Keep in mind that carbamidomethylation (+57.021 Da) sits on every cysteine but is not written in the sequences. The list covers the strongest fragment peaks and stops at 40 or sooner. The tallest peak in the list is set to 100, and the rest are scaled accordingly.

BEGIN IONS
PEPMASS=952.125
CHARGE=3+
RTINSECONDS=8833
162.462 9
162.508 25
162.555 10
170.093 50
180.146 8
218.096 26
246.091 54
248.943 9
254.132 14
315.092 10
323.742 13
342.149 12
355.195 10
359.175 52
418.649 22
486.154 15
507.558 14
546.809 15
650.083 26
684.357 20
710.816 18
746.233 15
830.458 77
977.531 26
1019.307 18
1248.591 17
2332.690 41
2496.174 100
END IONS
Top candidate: NMIPFDQMTIEDLNNTFPETKLDK (60%)
Observed mass: 2853.353 Da
Peaks accounted for: y7 at 830.458, y8 at 977.531, y21 at 2496.174, y21(2+) at 1248.591, b2 at 246.091, b3 at 359.175, b3-NH3 at 342.149, a2 at 218.096, PETKLD internal at 684.357

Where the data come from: organism=Carassius carassius. The sample: material: brain; extract: phosphopeptides (TiO2 enrichment). Cleavage enzyme: trypsin. The experiment used Q Exactive as its mass spectrometer.